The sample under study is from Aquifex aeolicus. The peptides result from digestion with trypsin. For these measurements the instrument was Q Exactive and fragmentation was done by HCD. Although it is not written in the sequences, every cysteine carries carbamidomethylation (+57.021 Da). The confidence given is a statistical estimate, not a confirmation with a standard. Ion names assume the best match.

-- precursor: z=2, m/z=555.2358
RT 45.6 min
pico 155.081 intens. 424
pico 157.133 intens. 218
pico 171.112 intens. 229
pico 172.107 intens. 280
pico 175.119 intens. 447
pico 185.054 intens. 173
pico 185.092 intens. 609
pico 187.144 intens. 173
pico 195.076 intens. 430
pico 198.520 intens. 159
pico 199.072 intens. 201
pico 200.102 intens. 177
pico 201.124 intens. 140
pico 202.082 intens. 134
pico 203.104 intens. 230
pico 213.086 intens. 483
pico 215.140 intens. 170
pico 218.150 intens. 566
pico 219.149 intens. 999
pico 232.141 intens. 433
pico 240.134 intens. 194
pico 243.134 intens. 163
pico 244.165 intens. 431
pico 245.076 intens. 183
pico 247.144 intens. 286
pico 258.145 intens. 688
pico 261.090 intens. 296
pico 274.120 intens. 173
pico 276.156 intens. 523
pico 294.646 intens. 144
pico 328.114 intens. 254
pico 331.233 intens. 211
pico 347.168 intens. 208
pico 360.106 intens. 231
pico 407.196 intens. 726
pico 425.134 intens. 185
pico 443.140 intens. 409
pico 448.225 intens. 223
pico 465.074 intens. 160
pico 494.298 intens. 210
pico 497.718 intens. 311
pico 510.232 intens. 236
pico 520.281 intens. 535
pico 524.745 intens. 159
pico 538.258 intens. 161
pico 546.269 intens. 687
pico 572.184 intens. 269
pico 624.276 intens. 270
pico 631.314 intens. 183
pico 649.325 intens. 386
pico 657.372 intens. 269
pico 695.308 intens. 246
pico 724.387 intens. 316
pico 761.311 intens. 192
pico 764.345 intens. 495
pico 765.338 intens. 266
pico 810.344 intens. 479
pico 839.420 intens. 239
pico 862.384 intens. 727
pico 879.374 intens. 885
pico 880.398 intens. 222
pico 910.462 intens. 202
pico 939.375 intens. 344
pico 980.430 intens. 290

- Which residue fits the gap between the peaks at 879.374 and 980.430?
  A residue mass of 101.048, that of threonine (T), matches the observed gap of 101.056.

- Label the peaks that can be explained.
  276.156 [y2 +EK], 407.196 [y3 +M], 520.281 [y4 +L], 649.325 [y5 +E], 764.345 [y6 +D], 879.374 [y7 +D], 980.430 [y8 +T], 258.145 [y2-18], 631.314 [y5-18], 213.086 [b2-18], 328.114 [b3-18], 443.140 [b4-18], 572.184 [b5-18], 203.104 [a2], 360.106 [int DDE]

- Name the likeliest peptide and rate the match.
  ETDDELMEK (prob. 99%)

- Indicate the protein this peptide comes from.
  Elongation factor G (fusA, O66428), residues 225 to 233.

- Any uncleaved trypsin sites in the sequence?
  No.

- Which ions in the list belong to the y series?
  y2, y3, y4, y5, y6, y7 and y8.